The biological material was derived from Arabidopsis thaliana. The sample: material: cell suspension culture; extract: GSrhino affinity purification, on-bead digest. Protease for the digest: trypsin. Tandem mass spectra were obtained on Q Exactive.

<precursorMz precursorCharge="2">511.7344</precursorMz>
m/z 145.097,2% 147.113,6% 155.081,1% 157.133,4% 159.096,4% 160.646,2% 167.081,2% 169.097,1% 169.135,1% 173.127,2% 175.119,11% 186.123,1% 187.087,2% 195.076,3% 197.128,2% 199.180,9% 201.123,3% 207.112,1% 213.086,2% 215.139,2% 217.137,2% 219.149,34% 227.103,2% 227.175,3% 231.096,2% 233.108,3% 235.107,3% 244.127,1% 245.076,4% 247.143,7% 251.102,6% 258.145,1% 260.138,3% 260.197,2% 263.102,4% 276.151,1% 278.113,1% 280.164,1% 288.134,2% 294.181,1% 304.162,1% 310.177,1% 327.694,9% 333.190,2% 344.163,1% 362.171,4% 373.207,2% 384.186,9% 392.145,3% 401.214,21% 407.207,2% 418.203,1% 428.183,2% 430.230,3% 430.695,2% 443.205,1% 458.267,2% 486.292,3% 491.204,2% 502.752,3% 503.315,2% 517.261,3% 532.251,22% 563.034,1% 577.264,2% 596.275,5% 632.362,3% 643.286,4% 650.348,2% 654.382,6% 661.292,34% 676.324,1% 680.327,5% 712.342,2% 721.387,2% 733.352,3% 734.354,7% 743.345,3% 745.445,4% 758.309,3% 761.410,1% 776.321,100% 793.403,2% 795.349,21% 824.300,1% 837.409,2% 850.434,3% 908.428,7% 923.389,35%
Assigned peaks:
mz,ion
175.119,y1+
304.162,y2+
401.214,y3+
532.251,y4+
661.292,y5+
776.321,y6+
923.389,y7+
247.143,b2+
362.171,b3+
491.204,b4+
384.186,y3-NH3+
643.286,y5-H2O+
758.309,y6-H2O+
344.163,b3-H2O+
219.149,a2+
227.103,int PE
235.107,int FD-CO
245.076,int DE
263.102,int FD
392.145,int FDE
Top hit: VFDEMPER
P(correct): 0.99
Modified residues: none | Elemental formula: C44H67N11O15S | Matched intensity: 60% | Cleavages seen: 7 of 7 | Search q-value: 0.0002 | Neutral mass: 1021.454 Da | Order taken from the database: none
Likely interfering peptide: LLDYSGPEK/2 at m/z 511.26, with y1+ 147.113, b2+ 227.175, y3+ 373.207, y4+ 430.230, y5+ 517.261, y6+ 680.327, y7+ 795.349, y8+ 908.428